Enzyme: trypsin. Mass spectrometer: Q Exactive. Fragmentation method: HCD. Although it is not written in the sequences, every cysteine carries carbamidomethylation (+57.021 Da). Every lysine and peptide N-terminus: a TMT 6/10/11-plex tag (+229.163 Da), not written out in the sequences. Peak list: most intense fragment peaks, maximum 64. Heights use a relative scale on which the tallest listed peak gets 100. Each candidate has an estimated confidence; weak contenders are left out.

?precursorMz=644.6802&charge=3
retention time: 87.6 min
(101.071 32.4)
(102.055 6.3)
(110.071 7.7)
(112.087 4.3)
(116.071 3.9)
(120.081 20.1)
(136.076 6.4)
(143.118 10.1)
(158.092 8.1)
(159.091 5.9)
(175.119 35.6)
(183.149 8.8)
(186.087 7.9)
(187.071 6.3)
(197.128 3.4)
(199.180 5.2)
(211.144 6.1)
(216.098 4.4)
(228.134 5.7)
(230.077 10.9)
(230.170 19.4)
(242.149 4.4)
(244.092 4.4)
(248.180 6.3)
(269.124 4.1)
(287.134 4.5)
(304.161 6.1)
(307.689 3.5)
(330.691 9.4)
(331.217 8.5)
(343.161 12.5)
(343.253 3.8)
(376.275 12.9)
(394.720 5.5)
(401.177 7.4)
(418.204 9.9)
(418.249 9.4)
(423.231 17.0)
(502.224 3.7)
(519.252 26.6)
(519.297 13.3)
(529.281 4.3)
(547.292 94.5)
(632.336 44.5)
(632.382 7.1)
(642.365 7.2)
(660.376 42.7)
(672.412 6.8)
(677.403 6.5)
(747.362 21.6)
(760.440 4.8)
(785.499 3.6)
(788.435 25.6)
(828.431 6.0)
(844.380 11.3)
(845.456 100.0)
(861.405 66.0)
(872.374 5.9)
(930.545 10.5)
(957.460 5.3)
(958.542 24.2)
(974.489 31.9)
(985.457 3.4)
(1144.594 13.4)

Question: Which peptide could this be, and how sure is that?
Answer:
1. TSELQGLINDLTNER [99%]

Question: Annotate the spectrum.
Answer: 175.119 = y1+; 304.161 = y2+; 418.204 = y3+; 519.252 = y4+; 632.336 = y5+; 747.362 = y6+; 861.405 = y7+; 974.489 = y8+; 1144.594 = y10+; 331.217 = b1+; 418.249 = b2+; 547.292 = b3+; 660.376 = b4+; 788.435 = b5+; 845.456 = b6+; 958.542 = b7+; 158.092 = y1-NH3+; 287.134 = y2-NH3+; 401.177 = y3-NH3+; 502.224 = y4-NH3+; 844.380 = y7-NH3+; 957.460 = y8-NH3+; 529.281 = b3-H2O+; 642.365 = b4-H2O+; 828.431 = b6-NH3+; 519.297 = a3+; 632.382 = a4+; 760.440 = a5+; 930.545 = a7+; 186.087 = internal QG; 216.098 = internal TN; 228.134 = internal IN; 230.077 = internal ND; 242.149 = internal LQ; 244.092 = internal NE; 343.161 = internal IND; 101.071 = immonium Q; 102.055 = immonium E; 112.087 = immonium R-NH3; 230.170 = whole tag

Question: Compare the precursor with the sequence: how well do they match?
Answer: The deviation from the calculated m/z of 644.6794 is +1.3 ppm.

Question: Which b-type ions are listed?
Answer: b1, b2, b3, b4, b5, b6 and b7.

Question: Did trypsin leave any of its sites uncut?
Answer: Missed sites: 0.